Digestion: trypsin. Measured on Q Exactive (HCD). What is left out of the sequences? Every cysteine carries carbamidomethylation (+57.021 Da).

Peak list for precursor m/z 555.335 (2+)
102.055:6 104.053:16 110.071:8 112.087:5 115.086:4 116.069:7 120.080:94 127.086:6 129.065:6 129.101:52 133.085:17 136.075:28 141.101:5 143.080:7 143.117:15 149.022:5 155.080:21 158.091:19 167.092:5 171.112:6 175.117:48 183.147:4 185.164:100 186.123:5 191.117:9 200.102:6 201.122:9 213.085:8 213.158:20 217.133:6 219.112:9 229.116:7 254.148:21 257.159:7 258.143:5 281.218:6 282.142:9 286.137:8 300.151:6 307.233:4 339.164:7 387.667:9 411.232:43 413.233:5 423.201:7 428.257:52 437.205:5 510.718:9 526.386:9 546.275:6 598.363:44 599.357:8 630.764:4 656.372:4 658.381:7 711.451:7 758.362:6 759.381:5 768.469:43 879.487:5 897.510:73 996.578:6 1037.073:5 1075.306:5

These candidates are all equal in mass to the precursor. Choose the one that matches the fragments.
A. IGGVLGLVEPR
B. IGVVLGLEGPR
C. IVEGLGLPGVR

C

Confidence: almost certain, 99%
Peak identities: a2 at 185.164; y9 at 897.510; y4 at 428.257; y1 at 175.117; y6 at 598.363; y8 at 768.469; y4-NH3 at 411.232; int PGV at 254.148; int PG at 155.080; b2 at 213.158; y1-NH3 at 158.091; int GL-CO at 143.117; int VE-CO at 201.122; int EGL-H2O at 282.142; int VEG at 286.137; int VE at 229.116; y2-NH3 at 257.159; y7 at 711.451; int GL at 171.112; imm(E) at 102.055; int PG-CO at 127.086; y10 at 996.578; int EGL at 300.151; imm(R-NH3) at 112.087